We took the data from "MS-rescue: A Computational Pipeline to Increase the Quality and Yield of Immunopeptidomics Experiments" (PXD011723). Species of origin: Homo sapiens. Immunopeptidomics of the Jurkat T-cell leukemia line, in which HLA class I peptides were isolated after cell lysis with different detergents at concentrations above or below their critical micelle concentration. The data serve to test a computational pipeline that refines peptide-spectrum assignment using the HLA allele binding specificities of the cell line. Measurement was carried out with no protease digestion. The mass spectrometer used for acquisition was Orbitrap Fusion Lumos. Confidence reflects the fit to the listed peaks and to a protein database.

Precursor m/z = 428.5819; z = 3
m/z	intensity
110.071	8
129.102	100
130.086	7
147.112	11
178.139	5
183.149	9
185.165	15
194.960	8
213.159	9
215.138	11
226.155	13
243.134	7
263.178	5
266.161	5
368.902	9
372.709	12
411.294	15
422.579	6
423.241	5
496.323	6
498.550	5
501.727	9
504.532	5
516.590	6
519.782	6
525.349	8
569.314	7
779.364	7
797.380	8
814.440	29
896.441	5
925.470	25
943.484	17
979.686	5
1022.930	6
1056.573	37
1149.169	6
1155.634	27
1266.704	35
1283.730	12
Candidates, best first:
1. KVLESSDHKLK | 99%
Modifications: none | Elemental formula: C56H98N16O18 | Backbone bonds with an ion: 7 of 10 | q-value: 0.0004 | From protein: C2 domain-containing protein 3 (C2CD3, Q4AC94) | Position in protein: 488-498 | Taxon: Homo sapiens | Order not fixed by the main ion series: S5-D7, K9-L10
Fragment ions: 129.102 is y(1)-H2O, 1056.573 is y(9), 814.440 is y(7), 1155.634 is y(10), 925.470 is y(8)-H2O, 943.484 is y(8), 1283.730 is precursor, 147.112 is y(1), 525.349 is y(4), 110.071 is imm(H), 130.086 is y(1)-NH3, 569.314 is b(10)++, 422.579 is precursor-H2O+++, 519.782 is y(9)-H2O++, 896.441 is b(8), 263.178 is y(4)++